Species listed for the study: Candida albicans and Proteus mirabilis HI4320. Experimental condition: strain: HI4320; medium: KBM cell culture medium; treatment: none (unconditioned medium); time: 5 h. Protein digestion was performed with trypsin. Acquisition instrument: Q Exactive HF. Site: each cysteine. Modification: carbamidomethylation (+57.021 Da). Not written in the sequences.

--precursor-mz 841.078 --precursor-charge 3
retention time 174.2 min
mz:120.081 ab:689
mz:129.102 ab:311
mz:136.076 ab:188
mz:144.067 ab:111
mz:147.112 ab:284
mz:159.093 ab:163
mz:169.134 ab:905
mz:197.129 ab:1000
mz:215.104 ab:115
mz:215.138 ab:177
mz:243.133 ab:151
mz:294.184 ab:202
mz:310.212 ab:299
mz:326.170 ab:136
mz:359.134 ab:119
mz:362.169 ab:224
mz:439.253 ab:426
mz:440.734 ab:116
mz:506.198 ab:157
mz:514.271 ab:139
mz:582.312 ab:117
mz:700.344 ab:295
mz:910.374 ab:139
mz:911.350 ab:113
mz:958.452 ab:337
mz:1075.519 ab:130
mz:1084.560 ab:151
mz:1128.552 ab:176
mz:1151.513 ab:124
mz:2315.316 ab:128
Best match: DTPSGHWEIAGVPVLFDWGYFK
Conf.: 90%
Close rivals: none found
Mods: none
Calculated monoisotopic mass: 2520.2114 Da
Cleavages seen: 7 of 21
Source protein: Phosphopentomutase (deoB, B4EWA2)
Location: 98-119
Organism: Proteus mirabilis
Precursor neutral mass: 2520.212 Da
Assigned peaks: imm. F = 120.081, y1-H2O = 129.102, imm. Y = 136.076, y1 = 147.112, imm. W = 159.093, y2 = 294.184, int PVL = 310.212, int DWG = 359.134, y4 = 514.271, y5 = 700.344, b8 = 910.374, y8 = 1075.519, b11 = 1151.513